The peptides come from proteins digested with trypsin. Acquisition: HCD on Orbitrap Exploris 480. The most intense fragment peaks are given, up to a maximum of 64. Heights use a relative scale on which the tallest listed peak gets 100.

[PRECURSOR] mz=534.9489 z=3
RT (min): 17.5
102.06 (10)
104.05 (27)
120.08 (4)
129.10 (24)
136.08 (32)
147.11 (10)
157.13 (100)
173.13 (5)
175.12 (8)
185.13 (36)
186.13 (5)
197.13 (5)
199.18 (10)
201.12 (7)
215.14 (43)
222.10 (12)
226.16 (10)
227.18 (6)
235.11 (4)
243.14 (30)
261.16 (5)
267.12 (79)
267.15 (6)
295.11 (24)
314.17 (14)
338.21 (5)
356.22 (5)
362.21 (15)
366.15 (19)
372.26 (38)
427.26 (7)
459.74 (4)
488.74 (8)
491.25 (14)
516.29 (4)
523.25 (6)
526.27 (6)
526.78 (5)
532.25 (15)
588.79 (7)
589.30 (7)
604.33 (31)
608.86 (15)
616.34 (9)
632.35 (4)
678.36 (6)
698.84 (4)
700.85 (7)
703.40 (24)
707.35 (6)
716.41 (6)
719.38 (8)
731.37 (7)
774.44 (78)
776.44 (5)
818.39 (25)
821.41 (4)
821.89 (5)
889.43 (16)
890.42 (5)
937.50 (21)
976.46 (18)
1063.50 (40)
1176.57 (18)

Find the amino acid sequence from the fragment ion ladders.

The precursor has m/z 534.9489 and charge 3+, which gives a neutral mass of 1601.825 Da.

Beginning at water plus a proton (19.018), read the y ions from the C-terminus:
y1 147.11: +128.09 = K
y3 372.26: +225.15 = a mass that would fit K + P
y5 616.34: +244.08 = a mass that would fit D + E, or M(+15.99) + P
y6 731.37: +115.03 = D
y7 818.39: +87.02 = S
y8 889.43: +71.04 = A
y9 976.46: +87.03 = S
y10 1063.50: +87.04 = S
y11 1176.57: +113.07 = L/I
Interval from the last y ion to the full peptide (MH+): 426.26 = a gap (residues unknown)

b ions: N-terminus first, starting mass one proton (1.007):
b2 185.13: +184.12 = a mass that would fit A + L/I
b3 314.17: +129.04 = E
b4 427.26: +113.09 = L/I

Reading, N- to C-terminus: <184.12>ELLSSASD<244.08><225.15>K (unresolved stretches are given as masses). Read L as L or I.

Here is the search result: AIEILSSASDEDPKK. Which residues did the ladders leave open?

184.12 = AI (calculated 184.121)
244.08 = ED (calculated 244.070)
225.15 = PK (calculated 225.148)
Peptide mass: 1601.815 Da (calculated).

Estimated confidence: 0.99
Assigned peaks: {"y1+": 147.11, "y3+": 372.26, "y5+": 616.34, "y6+": 731.37, "y7+": 818.39, "y8+": 889.43, "y9+": 976.46, "y9++": 488.74, "y10+": 1063.50, "y10++": 532.25, "y11+": 1176.57, "y11++": 588.79, "b2+": 185.13, "b3+": 314.17, "b4+": 427.26, "y1-H2O+": 129.10, "y10-H2O++": 523.25, "y13-H2O++": 700.85, "a2+": 157.13, "int. IEI-H2O": 338.21, "int. IEI": 356.22, "imm E": 102.06, "y11++ isotope": 589.30}
Likely also present: MYAVIETGGK, charge 2, m/z 534.78; its peaks: y3+ 261.16, b2+ 295.11, y4+ 362.21, b3+ 366.15, y5+ 491.25, y6+ 604.33, y7+ 703.40, b6+ 707.35, y8+ 774.44, y9+ 937.50